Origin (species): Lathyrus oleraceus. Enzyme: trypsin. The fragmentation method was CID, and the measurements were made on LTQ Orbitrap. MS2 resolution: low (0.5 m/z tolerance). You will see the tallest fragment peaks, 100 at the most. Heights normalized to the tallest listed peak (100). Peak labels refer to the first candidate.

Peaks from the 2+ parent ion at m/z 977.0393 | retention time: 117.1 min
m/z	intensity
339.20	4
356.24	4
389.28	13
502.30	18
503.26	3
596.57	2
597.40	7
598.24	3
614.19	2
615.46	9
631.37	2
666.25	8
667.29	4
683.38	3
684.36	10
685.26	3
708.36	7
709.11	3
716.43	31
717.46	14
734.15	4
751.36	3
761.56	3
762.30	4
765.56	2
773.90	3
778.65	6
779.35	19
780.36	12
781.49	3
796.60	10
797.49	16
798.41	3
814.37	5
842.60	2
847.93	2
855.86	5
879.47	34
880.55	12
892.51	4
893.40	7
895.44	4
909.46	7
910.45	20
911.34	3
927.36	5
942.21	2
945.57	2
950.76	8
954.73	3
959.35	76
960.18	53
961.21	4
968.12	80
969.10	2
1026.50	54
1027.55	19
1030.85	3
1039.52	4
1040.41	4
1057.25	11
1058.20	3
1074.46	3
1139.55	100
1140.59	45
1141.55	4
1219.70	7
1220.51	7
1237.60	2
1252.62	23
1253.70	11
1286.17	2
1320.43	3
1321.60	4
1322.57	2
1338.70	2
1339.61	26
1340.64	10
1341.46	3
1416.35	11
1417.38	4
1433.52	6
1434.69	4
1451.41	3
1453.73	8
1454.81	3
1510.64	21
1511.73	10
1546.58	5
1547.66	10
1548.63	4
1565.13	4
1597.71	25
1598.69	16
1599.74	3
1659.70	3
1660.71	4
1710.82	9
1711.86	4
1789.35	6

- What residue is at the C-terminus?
  Lysine, written K.

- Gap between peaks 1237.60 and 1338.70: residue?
  It works out to 101.10, which fits threonine (T) (residue mass 101.05).

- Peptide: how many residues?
  Residue count: 17.

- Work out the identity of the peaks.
  y3 +LEK = 389.28; y4 +I = 502.30; y5 +I = 615.46; y6 +T = 716.43; y7 +Y = 879.47; y8 +F = 1026.50; y9 +L = 1139.55; y10 +I = 1252.62; y11 +S = 1339.61; y12 +N = 1453.73; y13 +G = 1510.64; y14 +S = 1597.71; y15 +L = 1710.82; b3 +QNL = 356.24; b6 +SGN = 614.19; b8 +SI = 814.37; b9 +L = 927.36; b10 +F = 1074.46; b11 +Y = 1237.60; b12 +T = 1338.70; b3-NH3 = 339.20; b7-NH3 = 684.36; b9-H2O = 909.46; b9-NH3 = 910.45; b10-NH3 = 1057.25; b12-H2O = 1320.43; b13-H2O = 1433.52; b14-NH3 = 1547.66; b15-H2O = 1659.70; b15-NH3 = 1660.71; p-H2O(2+) = 968.12; y4 13C = 503.26; b7-NH3 13C = 685.26; y6 13C = 717.46; y7 13C = 880.55; b9-NH3 13C = 911.34; y8 13C = 1027.55; b10-NH3 13C = 1058.20; y9 13C = 1140.59; y10 13C = 1253.70; y11 13C = 1340.64; y12 13C = 1454.81; y13 13C = 1511.73; b14-NH3 13C = 1548.63; y14 13C = 1598.69; y15 13C = 1711.86

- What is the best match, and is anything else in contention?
  QNLSGNSILFYTIILEK (prob. 99%)